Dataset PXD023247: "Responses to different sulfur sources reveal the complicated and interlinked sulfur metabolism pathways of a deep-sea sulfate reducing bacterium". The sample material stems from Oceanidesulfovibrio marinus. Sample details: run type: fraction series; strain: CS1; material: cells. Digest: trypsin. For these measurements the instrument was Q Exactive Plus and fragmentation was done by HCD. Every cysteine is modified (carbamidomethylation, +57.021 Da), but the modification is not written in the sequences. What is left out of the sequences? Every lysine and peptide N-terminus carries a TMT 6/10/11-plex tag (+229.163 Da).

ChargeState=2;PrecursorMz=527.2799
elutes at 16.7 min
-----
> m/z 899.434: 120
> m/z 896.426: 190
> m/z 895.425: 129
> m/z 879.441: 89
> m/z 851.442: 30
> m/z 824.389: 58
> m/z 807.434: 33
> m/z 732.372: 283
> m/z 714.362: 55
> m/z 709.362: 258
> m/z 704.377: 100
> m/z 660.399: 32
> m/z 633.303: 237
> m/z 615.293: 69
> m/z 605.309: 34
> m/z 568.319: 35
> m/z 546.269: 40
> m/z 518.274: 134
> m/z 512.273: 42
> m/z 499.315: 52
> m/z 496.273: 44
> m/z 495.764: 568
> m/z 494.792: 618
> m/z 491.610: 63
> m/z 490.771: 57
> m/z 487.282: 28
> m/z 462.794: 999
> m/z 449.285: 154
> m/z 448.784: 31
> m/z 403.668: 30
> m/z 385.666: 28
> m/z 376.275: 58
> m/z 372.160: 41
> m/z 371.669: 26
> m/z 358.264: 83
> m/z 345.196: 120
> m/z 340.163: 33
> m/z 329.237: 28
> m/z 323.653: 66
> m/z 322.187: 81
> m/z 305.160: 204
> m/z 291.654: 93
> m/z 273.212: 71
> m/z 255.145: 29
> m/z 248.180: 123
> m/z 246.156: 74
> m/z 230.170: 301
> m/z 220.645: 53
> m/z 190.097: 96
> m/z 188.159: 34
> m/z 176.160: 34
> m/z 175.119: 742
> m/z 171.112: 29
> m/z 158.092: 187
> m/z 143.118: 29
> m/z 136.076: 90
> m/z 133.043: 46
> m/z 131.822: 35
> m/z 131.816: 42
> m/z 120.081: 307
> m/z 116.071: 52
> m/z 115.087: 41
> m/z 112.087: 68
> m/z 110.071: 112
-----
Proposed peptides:
1. DGGSSVFR 99%
Modified residues: only the fixed ones | Formula: C42[13C]4H73N12[15N]O15 | Calculated monoisotopic mass: 1052.5454 Da | Mass error: -0.1 ppm | Matched intensity: 41% | Backbone bonds with an ion: 5 of 7 | Source protein: Branched-chain-amino-acid aminotransferase (ilvE, A0A6P1ZGY0) | Species: Oceanidesulfovibrio marinus | Residues the ladder does not order: G2-S4
What each peak is:
y1 175.119
y2 322.187
y7 709.362
b1 345.196
b4 546.269
b5 633.303
b6 732.372
b7 879.441
y1-NH3 158.092
y2-NH3 305.160
b5-H2O 615.293
b6-H2O 714.362
a5 605.309
a6 704.377
a7 851.442
prec-H2O++ 518.274
imm R-NH3 112.087
imm F 120.081
tag ion 230.170